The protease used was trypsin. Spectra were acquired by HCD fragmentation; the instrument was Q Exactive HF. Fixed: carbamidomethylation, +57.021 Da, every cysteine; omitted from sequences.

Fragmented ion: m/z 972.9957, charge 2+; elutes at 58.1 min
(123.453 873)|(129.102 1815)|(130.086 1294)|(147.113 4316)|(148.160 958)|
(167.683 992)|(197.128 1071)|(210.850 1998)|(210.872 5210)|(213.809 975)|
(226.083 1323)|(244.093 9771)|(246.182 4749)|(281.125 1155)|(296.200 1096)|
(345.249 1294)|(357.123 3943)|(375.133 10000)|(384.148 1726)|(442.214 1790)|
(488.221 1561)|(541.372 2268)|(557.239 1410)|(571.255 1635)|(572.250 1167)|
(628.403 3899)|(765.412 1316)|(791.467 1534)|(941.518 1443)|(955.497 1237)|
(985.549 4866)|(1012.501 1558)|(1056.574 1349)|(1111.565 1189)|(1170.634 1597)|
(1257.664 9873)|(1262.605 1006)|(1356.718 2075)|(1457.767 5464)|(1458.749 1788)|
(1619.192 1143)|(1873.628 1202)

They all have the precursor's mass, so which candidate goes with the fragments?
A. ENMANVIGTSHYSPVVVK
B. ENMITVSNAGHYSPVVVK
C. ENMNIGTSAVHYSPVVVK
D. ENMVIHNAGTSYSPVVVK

B. Count the b and y ions that match: 8 for A, 15 for B, 8 for C and 8 for D.

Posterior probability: 0.99
Peaks accounted for: y1-H2O = 129.102; y1-NH3 = 130.086; y1 = 147.113; internal PV = 197.128; b2-H2O = 226.083; b2 = 244.093; y2 = 246.182; y3 = 345.249; b3-H2O = 357.123; b3 = 375.133; b4 = 488.221; y5 = 541.372; b5-H2O = 571.255; y6 = 628.403; y7 = 791.467; y9 = 985.549; y10 = 1056.574; y11 = 1170.634; y12 = 1257.664; y13 = 1356.718; y14 = 1457.767